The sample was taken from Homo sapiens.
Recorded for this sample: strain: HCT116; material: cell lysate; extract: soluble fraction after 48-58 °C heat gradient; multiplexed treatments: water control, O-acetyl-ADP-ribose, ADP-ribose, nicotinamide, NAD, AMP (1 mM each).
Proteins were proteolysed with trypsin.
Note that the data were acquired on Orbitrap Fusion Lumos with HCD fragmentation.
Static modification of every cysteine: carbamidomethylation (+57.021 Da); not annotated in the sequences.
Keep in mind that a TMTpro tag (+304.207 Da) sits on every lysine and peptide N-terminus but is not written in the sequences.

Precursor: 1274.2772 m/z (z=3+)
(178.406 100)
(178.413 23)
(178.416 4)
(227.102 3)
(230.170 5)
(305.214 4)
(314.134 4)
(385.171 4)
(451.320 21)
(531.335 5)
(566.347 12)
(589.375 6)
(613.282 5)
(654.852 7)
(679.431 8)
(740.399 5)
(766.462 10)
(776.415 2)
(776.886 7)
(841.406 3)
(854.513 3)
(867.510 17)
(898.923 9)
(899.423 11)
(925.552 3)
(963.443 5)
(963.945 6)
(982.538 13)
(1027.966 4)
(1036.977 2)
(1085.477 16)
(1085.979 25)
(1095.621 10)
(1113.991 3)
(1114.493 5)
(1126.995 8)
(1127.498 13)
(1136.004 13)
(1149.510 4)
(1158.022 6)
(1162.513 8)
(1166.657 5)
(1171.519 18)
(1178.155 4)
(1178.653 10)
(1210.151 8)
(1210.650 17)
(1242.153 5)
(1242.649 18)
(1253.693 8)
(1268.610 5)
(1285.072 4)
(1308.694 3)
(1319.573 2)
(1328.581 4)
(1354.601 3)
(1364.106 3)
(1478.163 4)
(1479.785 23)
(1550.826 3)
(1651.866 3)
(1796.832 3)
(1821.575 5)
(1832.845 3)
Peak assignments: [(227.102, "int. PE"), (305.214, "tag ion"), (314.134, "int. PES"), (385.171, "int. DTAP"), (451.320, "y1"), (566.347, "y2"), (589.375, "b3"), (613.282, "int. PESALD"), (654.852, "b12^2"), (679.431, "y3"), (740.399, "y11^2"), (766.462, "y4"), (776.886, "b14^2"), (841.406, "b15^2"), (854.513, "b6"), (867.510, "y5"), (898.923, "b16^2"), (899.423, "b16^2+i"), (925.552, "b7"), (963.443, "b17^2"), (963.945, "b17^2+i"), (982.538, "y6"), (1027.966, "b18^2"), (1085.477, "b19^2"), (1085.979, "b19^2+i"), (1095.621, "y7"), (1126.995, "b20-18^2"), (1127.498, "b20-17^2"), (1136.004, "b20^2"), (1162.513, "b21-18^2"), (1166.657, "y8"), (1171.519, "b21^2"), (1253.693, "y9"), (1268.610, "parent-17^3"), (1308.694, "b12"), (1319.573, "b24-17^2"), (1354.601, "b25-18^2"), (1479.785, "y11"), (1550.826, "y12"), (1651.866, "y13"), (1796.832, "b16")]
Suggested sequence: GARPPAAGPGGDEDEDEEDTAPESALDTSLDK, 99%
Modified residues: only the fixed ones; Mass error: +1.1 ppm; Backbone bonds with an ion: 21 of 31; From protein: Inverted formin-2 (INF2, Q27J81); Position in protein: 1160-1191; Precursor neutral mass: 3819.810 Da; Residues the ladder does not order: G1-R3, P4-A6, G8-D12, E13-D14, P22-E23